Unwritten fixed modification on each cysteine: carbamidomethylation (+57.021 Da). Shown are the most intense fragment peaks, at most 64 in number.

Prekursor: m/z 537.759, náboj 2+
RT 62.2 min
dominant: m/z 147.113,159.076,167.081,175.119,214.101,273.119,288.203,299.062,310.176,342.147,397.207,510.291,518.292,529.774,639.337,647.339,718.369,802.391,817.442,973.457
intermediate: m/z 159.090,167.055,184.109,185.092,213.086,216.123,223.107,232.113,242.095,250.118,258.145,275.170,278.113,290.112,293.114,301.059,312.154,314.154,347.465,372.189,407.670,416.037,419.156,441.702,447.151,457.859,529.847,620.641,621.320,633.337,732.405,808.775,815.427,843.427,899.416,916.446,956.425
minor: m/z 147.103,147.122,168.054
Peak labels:
147.113: y1+
310.176: y2+
397.207: y3+
510.291: y4+
639.337: y5+
802.391: y6+
916.446: y7+
973.457: y8+
159.076: b2+
273.119: b3+
621.320: y5-H2O+
899.416: y7-NH3+
956.425: y8-NH3+
419.156: b4-NH3+
Candidate sequences:
- TGNYELSYK - near certain
Elemental formula: C48H71N11O17; Monoisotopic mass: 1073.5029 Da; Share of listed intensity explained: 36%; Backbone bonds with an ion: 8 of 8; Order not shown by the fragments: none

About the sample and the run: Conditions of this sample: organism: Bdellovibrio bacteriovorus; material: cells; extract: whole cell extract; method: Q Exactive, HCD, 120 min gradient. Protease used: trypsin. Tandem mass spectra were obtained by HCD.